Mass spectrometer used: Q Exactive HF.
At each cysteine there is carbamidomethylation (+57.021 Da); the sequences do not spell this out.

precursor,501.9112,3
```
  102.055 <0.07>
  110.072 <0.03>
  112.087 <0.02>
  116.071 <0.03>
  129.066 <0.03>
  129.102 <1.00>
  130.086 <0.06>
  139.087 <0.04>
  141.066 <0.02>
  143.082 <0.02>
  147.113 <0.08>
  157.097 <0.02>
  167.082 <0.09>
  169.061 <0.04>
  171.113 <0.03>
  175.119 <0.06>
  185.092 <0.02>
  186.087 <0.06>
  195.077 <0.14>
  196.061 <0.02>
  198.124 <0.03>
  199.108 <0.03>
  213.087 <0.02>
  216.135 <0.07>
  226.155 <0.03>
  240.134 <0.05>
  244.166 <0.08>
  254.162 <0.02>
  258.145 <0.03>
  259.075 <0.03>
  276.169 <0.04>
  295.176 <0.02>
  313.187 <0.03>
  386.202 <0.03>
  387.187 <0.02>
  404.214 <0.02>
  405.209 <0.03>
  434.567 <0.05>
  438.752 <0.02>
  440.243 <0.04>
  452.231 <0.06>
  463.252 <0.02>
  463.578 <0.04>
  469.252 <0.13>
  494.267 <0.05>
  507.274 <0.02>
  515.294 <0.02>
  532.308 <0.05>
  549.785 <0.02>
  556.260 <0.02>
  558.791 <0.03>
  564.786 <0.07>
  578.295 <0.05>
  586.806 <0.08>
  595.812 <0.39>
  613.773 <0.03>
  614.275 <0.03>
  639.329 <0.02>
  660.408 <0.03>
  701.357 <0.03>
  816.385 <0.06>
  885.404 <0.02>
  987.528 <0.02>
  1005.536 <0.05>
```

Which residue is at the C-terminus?
K = lysine.

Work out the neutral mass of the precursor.
(m/z − 1.00728) × 3 = 1502.712 Da.

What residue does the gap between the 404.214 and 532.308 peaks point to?
The gap amounts to 128.094; the matching residue is lysine (K) at residue mass 128.095.

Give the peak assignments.
147.11 (y1), 404.21 (y3), 532.31 (y4), 660.41 (y5), 216.14 (b2), 129.10 (y1-H2O), 130.09 (y1-NH3), 258.15 (y2-H2O), 386.20 (y3-H2O), 387.19 (y3-NH3), 438.75 (y7-H3PO4 2+), 1005.54 (y8-H3PO4), 595.81 (y10-H3PO4 2+), 198.12 (b2-H2O), 199.11 (b2-NH3), 469.25 (parent-H3PO4 3+), 102.06 (E immonium)

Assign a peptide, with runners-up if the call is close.
SKGQES[Phospho]FKKQEK
Probability: 0.99

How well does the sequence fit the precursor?
Taking 501.9116 as the calculated m/z, the error equals -0.8 ppm.

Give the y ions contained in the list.
y1, y3, y4 and y5.

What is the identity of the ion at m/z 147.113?
The peak at m/z 147.113 is assigned to y1, which represents the last residue (K), charge 1+.

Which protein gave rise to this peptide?
Nucleophosmin (NPM1, P06748), residues 222 to 233.